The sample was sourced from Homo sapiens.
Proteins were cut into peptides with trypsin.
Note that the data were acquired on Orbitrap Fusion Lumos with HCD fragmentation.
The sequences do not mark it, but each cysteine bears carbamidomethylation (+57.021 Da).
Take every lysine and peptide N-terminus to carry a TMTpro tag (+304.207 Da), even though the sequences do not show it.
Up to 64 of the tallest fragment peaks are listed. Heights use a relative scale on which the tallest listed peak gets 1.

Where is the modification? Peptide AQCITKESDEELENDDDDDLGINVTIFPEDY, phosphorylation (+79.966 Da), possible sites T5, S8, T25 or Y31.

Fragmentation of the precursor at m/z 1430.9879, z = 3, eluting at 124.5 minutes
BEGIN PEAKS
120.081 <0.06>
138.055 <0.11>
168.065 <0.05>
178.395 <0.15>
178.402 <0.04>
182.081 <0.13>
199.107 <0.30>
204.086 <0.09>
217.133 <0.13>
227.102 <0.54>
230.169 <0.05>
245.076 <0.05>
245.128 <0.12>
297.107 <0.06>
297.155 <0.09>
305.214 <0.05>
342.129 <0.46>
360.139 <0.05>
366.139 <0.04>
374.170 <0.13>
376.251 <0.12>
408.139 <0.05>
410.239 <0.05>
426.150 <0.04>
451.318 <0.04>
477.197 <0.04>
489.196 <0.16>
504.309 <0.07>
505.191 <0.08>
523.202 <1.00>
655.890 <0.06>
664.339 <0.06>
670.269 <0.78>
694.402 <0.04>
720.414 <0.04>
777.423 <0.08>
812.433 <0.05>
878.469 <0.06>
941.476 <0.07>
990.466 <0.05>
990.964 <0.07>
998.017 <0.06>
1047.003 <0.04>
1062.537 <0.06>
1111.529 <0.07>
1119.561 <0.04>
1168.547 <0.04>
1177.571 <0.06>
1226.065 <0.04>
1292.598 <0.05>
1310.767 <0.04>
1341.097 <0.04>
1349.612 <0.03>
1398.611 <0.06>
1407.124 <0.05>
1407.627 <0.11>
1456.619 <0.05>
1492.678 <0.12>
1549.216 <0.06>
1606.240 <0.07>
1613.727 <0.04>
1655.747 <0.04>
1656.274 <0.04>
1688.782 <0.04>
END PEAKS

The answer is S8, corresponding to AQCITKES[+79.9663]DEELENDDDDDLGINVTIFPEDY. The fragment evidence, b6++ at 655.890, b5+ at 878.469 and b6+ at 1310.767, agrees with S8 but not with T5. Putting the modification on S8 matches b11++ at 990.466, b13++ at 1111.529 and b18++ at 1398.611; putting it on T25 does not. Take y1+ at 182.081, y4+ at 523.202 and y5+ at 670.269: this evidence fits S8 and not Y31.

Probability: 99%
Peak assignments:
ion	m/z
immonium F	120.081
y1+	182.081
internal PE-CO	199.107
internal FP-CO	217.133
internal PE	227.102
internal DE	245.076
internal FP	245.128
y2+	297.107
cleaved tag	305.214
internal PED	342.129
internal FPE	374.170
b1+	376.251
y3-H2O+	408.139
y3+	426.150
internal FPED	489.196
b2+	504.309
y4-H2O+	505.191
y4+	523.202
b6++	655.890
b3+	664.339
y5+	670.269
b7++	720.414
b4+	777.423
b9-H3PO4++	812.433
b5+	878.469
b11-H3PO4++	941.476
b11++	990.466
b11++ isotope	990.964
b12-H3PO4++	998.017
b12++	1047.003
b13-H3PO4++	1062.537
b13++	1111.529
b14-H3PO4++	1119.561
b14++	1168.547
b15++	1226.065
b6+	1310.767
b17++	1341.097
b18-H3PO4++	1349.612
b18++	1398.611
b19-H3PO4++	1407.124
b19-H3PO4++ isotope	1407.627